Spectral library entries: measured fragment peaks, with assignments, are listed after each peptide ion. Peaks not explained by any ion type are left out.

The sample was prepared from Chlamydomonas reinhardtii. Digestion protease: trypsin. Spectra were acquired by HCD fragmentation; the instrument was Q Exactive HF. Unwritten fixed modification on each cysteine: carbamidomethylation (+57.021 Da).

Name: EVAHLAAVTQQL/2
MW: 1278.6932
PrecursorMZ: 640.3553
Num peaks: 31
101.0712 56 imm(Q)
110.0716 80 imm(H)
132.1019 18 y1
201.1229 16 a2
209.1026 8 internal-AH
212.1039 14 internal-TQ-18
230.1141 57 internal-TQ
242.1501 100 y2-18
243.1337 91 y2-17
251.1490 7 internal-HL
257.1237 14 internal-QQ
260.1608 39 y2
358.1697 11 internal-TQQ
370.2065 12 y3-18
371.1949 8 y3-17
393.2248 10 internal-AHLA
409.2182 16 a4
419.2029 19 b4-18
437.2140 32 b4
437.7428 16 b9-18^2
522.3036 11 a5
532.2873 12 b5-18
550.2989 39 b5
603.3246 19 b6-18
621.3373 42 b6
674.3606 37 b7-18
692.3724 92 b7
773.4261 8 b8-18
791.4435 60 b8
874.4766 27 b9-18
892.4807 8 b9
Reliability: secure

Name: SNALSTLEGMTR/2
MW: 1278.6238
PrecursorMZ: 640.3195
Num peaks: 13
104.0538 7 imm(M)
175.1191 19 y1
185.0563 11 b2-17
202.0823 100 b2
256.0935 6 b3-17
273.1193 81 b3
300.1553 45 internal-LEG
464.2272 20 y4
593.2708 20 y5
706.3538 13 y6
807.4025 24 y7
894.4348 71 y8
1007.5217 21 y9
Reliability: secure

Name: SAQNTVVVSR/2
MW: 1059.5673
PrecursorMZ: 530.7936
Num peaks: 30
101.0714 90 imm(Q)
131.0816 100 a2
141.0659 17 b2-18
158.0923 49 y1-17
159.0765 57 b2
175.1190 58 y1
183.1130 4 internal-TV-18
198.0873 8 internal-NT-18
200.1028 14 internal-AQ
201.1235 6 internal-TV
216.0975 8 internal-NT
243.1086 37 internal-QN
245.1256 11 y2-17
262.1508 32 y2
287.1345 15 b3
297.1550 6 internal-NTV-18
315.1649 8 internal-NTV
344.1930 5 y3-17
361.2190 60 y3
442.7507 35 y8-18^2
460.2872 97 y4
559.3568 56 y5
642.3888 4 y6-18
660.4037 52 y6
756.4383 16 y7-18
757.4252 24 y7-17
774.4448 95 y7
868.4499 9 b9-18
885.4795 23 y8-17
902.5070 23 y8
Reliability: secure

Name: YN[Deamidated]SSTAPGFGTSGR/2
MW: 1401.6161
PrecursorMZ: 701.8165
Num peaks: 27
127.0868 2 internal-PG-28
136.0758 59 imm(Y)
155.0814 4 internal-PG
157.0604 3 internal-SS-18
158.0922 2 y1-17
175.0718 4 internal-SS
175.1186 12 y1
203.0661 4 internal-N[Deamidated]S
232.1408 3 y2
262.0701 3 b2-17
279.0974 10 b2
319.1723 3 y3
348.1194 3 b3-18
366.1296 5 b3
389.6957 5 y8^2
420.2212 3 y4
477.2409 8 y5
624.3167 3 y6
681.3253 7 y7
760.3719 4 y8-18
761.3530 7 y8-17
778.3835 100 y8
849.4174 25 y9
950.4692 13 y10
1037.5078 14 y11
1124.5184 5 y12
1239.5453 7 y13
Reliability: secure